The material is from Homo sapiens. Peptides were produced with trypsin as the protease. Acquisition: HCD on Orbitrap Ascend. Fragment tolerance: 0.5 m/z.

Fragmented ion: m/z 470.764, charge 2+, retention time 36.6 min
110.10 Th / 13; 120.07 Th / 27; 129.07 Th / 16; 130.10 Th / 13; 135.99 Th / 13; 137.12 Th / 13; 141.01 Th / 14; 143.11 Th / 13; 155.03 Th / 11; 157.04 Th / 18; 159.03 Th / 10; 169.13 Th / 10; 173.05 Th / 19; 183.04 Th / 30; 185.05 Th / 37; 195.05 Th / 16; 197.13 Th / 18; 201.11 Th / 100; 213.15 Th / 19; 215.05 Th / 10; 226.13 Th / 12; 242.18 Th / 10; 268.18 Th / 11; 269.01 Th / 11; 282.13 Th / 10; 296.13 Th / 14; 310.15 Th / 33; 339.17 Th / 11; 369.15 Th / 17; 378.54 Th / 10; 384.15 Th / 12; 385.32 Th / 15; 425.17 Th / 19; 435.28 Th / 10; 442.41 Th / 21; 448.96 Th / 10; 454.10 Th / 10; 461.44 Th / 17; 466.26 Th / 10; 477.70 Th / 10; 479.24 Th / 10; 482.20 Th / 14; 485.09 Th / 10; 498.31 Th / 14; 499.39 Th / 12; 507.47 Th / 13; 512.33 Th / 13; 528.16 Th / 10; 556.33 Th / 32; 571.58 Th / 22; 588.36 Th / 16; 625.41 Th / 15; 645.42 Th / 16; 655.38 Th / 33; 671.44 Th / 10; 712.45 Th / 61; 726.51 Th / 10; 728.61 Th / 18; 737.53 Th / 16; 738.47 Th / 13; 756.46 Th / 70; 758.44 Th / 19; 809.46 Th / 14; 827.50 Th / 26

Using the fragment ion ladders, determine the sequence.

The 2+ precursor ion, m/z 470.764, has neutral mass 939.513 Da.

y ladder as read from the C-terminus, with water plus a proton (19.018) as the base:
y? 442.41: +423.39 = a stretch that the mass alone does not identify
y? 556.33: +113.92 = N
y? 655.38: +99.05 = V
y? 756.46: +101.08 = T
y? 827.50: +71.04 = A
Gap between the last y ion and the whole peptide (MH+): 113.02 = L/I

From these steps alone: LATVN[423.39]. Read L as L or I.

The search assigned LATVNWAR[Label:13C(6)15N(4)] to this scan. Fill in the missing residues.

423.39 = WAR[Label:13C(6)15N(4)] (calculated 423.226)
Its calculated mass is 939.517 Da, and the precursor gives 939.513.

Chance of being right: 0.99
Annotation: imm W at 159.03, y1 or b2 at 185.05, b3-18 at 268.18, b4 at 385.32, y3 at 442.41, y4 at 556.33, y5 at 655.38, y6 at 756.46, y7-18 at 809.46, y7 at 827.50